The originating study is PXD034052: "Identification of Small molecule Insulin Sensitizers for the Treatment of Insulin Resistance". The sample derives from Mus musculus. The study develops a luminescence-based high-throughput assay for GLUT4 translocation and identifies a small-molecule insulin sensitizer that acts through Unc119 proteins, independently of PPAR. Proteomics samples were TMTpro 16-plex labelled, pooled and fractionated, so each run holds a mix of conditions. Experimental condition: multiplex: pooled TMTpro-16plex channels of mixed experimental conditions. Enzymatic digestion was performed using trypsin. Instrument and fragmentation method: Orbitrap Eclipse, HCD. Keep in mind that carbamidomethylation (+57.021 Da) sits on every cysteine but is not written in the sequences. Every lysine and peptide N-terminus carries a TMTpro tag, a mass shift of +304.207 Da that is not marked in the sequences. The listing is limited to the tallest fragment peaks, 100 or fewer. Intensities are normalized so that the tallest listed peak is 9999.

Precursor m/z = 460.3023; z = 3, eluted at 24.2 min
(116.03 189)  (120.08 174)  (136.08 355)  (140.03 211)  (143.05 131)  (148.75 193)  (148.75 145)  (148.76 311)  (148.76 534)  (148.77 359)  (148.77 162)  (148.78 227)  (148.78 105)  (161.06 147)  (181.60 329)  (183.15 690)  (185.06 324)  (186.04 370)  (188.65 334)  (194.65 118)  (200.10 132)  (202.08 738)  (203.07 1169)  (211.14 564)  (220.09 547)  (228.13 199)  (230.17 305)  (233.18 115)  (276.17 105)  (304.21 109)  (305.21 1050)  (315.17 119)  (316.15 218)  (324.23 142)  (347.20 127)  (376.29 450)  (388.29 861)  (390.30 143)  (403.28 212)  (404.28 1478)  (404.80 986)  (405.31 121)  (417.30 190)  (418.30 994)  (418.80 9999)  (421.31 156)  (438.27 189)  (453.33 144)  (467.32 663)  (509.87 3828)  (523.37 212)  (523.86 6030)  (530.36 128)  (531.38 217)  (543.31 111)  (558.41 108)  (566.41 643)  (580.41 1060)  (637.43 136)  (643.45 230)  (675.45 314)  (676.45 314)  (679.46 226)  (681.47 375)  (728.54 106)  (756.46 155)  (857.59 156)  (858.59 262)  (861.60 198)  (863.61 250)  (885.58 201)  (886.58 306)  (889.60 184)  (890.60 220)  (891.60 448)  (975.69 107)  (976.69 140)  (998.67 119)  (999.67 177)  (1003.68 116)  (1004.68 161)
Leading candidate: VKPLLNS
Certainty: 99%
Close rivals: none
Modified residues: only the fixed ones; Elemental formula: C51[13C]14H113N11[15N]4O16; Calculated monoisotopic mass: 1377.8841 Da; Cleavages seen: 6 of 6; Protein: Myosin-9 (Myh9, Q8VDD5); Protein positions: 834-840; Neutral mass: 1377.885 Da; Order not shown by the fragments: none
Assigned peaks:
y2: 220.09
y5: 543.31
b1: 404.28
b2^2+: 418.80
b3^2+: 467.32
b4^2+: 523.86
b5^2+: 580.41
b6^2+: 637.43
y2-H2O: 202.08
y2-NH3: 203.07
y3-H2O: 315.17
y3-NH3: 316.15
a1: 376.29
int(PL-CO): 183.15
int(PL): 211.14
int(LN): 228.13
int(PLL): 324.23
int(PLLN): 438.27
int(KP): 530.36
int(KPL): 643.45
intact tag: 305.21